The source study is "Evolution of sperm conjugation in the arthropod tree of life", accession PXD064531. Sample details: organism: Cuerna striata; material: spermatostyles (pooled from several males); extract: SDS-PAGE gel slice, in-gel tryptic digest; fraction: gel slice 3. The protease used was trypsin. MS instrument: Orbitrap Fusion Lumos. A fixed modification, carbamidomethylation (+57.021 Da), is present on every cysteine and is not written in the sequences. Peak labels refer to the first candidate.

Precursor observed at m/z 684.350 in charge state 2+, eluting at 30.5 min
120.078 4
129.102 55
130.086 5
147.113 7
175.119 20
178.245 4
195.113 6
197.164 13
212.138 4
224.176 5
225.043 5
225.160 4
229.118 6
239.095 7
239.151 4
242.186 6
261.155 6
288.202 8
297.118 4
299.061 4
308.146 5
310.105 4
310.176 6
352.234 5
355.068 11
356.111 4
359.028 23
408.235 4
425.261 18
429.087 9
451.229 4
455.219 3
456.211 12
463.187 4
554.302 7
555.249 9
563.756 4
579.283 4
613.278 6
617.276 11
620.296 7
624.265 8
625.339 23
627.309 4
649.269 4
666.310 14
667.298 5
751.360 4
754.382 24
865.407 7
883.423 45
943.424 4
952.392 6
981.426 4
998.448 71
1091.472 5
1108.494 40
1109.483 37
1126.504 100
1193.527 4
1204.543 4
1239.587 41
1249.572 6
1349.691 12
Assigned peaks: 175.119: y1 +R | 288.202: y2 +I | 425.261: y3 +H | 554.302: y4 +E | 625.339: y5 +A | 754.382: y6 +E | 883.423: y7 +E | 998.448: y8 +D | 1126.504: y9 +Q | 563.756: y9 2+ | 1239.587: y10 +I | 620.296: y10 2+ | 242.186: b2 +KI | 943.424: b8 | 408.235: y3-NH3 | 865.407: y7-H2O | 981.426: y8-NH3 | 1108.494: y9-H2O | 1109.483: y9-NH3 | 555.249: y9-NH3 2+ | 224.176: b2-H2O | 225.160: b2-NH3 | 352.234: b3-H2O | 451.229: int AEHI
Top hit: KIQDEEAEHIR
Match confidence: firm, 99%
Modifications: none | Calculated monoisotopic mass: 1366.6841 Da | Intensity explained: 62% | Cleavages seen: 10 of 10 | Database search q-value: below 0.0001 | Measured neutral mass: 1366.685 Da | Stretches of unproven order: none